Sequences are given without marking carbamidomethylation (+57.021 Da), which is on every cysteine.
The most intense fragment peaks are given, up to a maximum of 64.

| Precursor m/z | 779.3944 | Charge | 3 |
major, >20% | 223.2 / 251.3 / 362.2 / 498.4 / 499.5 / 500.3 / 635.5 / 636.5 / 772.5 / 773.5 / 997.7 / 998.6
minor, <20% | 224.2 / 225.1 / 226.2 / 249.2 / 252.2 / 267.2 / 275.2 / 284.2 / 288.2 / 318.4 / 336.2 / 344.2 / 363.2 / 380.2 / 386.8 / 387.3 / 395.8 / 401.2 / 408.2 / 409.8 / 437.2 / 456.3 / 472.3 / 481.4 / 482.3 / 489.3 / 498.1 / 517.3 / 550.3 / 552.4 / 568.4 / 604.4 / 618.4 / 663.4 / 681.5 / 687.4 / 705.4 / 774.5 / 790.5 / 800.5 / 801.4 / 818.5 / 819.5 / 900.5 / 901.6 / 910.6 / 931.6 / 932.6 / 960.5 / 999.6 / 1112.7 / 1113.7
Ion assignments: 288.2 = y2; 401.2 = y3; 498.4 = y4; 635.5 = y5; 318.4 = y5^2; 772.5 = y6; 386.8 = y6^2; 901.6 = y7; 998.6 = y8; 910.6 = y15^2; 251.3 = b2; 380.2 = b3; 517.3 = b4; 604.4 = b5; 705.4 = b6; 818.5 = b7; 409.8 = b7^2; 931.6 = b8; 568.4 = b14^3; 481.4 = y4-NH3; 618.4 = y5-NH3; 362.2 = b3-H2O; 687.4 = b6-H2O; 800.5 = b7-H2O; 223.2 = a2; 489.3 = a4; 790.5 = a7; 636.5 = y5+i; 801.4 = b7-H2O+i; 932.6 = b8+i; 999.6 = y8+i
Putative peptide: HLEHSTIIYEDPQ[+0.9840]HHPLLR (prob. 0.75); alternatively HLEHSTIIYEDPQHHPLLR picked at isotope +1 (prob. 0.10); alternatively something unlisted (prob. 0.15)
Deamidation and a 13C precursor both add about 1 Da.
Protein match: DDB1- and CUL4-associated factor 7 (DCAF7, P61962)
Measured neutral mass: 2335.161 Da

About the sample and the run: The origin of the sample is Homo sapiens. Recorded for this sample: method: Orbitrap Fusion Lumos, label-free. Digestion: trypsin. Method used for fragmentation: HCD. Fragment m/z values are accurate only to about 0.5.